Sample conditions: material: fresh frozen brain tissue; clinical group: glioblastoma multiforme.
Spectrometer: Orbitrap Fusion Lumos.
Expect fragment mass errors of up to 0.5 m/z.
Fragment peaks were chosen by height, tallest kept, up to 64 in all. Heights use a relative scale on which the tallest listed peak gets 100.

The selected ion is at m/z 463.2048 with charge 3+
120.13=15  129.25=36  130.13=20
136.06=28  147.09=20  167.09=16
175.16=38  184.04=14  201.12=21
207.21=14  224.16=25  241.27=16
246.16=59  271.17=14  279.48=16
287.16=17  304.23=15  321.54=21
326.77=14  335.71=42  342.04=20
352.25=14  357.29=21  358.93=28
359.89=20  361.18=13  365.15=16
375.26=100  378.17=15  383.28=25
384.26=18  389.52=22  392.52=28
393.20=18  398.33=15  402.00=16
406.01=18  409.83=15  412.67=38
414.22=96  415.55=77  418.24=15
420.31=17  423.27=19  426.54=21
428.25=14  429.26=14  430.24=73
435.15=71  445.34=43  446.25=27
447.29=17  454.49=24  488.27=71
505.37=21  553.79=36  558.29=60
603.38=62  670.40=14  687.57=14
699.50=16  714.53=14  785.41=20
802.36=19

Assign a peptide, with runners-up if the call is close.
1. FRGS(ph)QEDLEAR	0.99

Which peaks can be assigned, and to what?
120.13 = imm F, 175.16 = y1, 246.16 = y2, 287.16 = b2-NH3, 304.23 = b2, 361.18 = b3, 375.26 = y3, 393.20 = b6 2+, 414.22 = y10 3+, 488.27 = y4, 558.29 = b10-H3PO4 2+ or b5-H3PO4, 603.38 = y5, 785.41 = b6, 802.36 = b7-H3PO4